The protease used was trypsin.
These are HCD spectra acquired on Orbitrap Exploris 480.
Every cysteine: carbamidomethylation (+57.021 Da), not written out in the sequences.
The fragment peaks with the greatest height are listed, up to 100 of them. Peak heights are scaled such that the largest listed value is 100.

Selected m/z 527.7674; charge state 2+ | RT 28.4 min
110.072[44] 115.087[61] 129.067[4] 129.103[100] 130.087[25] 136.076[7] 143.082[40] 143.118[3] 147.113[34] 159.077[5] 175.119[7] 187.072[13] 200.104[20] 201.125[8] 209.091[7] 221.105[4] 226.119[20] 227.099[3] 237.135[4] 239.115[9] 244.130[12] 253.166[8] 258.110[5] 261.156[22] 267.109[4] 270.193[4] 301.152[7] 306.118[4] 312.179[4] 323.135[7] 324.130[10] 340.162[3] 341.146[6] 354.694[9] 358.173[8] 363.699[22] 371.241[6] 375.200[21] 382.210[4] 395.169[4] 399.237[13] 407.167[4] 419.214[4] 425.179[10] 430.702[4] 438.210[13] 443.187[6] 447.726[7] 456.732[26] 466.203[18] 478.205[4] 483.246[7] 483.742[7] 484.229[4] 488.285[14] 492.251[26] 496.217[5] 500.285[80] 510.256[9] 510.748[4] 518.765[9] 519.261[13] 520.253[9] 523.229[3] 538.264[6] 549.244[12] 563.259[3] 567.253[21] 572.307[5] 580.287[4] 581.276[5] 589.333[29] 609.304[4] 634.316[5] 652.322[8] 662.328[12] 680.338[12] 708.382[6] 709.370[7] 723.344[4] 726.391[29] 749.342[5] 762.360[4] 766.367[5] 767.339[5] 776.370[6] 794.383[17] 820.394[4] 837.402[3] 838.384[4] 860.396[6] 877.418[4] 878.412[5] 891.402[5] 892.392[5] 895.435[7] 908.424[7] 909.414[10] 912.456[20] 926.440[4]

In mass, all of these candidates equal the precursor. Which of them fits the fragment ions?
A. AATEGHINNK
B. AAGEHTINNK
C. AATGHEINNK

The answer is B, AAGEHTINNK.

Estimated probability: 99%
Peaks accounted for: y1+ = 147.113, y2+ = 261.156, y3+ = 375.200, y4+ = 488.285, y5+ = 589.333, y6+ = 726.391, y6++ = 363.699, y8+ = 912.456, y8++ = 456.732, y9++ = 492.251, b2+ = 143.082, b3+ = 200.104, b5+ = 466.203, b6+ = 567.253, b7+ = 680.338, b8+ = 794.383, b9+ = 908.424, y1-H2O+ = 129.103, y1-NH3+ = 130.087, y2-NH3+ = 244.130, y3-NH3+ = 358.173, y5-NH3+ = 572.307, y6-H2O+ = 708.382, y6-NH3+ = 709.370, y6-H2O++ = 354.694, y7-H2O++ = 419.214, y8-NH3+ = 895.435, y8-H2O++ = 447.726, y9-H2O++ = 483.246, y9-NH3++ = 483.742, b6-H2O+ = 549.244, b7-H2O+ = 662.328, b8-H2O+ = 776.370, b9-NH3+ = 891.402, a2+ = 115.087, a5+ = 438.210, parent-H2O++ = 518.765, parent-NH3++ = 519.261, internal AG = 129.067, internal GE-CO = 159.077, internal GE = 187.072, internal HT-H2O = 221.105, internal HT = 239.115, internal AGE = 258.110, internal EH = 267.109, internal GEH-H2O = 306.118, internal GEH = 324.130, internal AGEH = 395.169, internal GEHT = 425.179, Imm-H = 110.072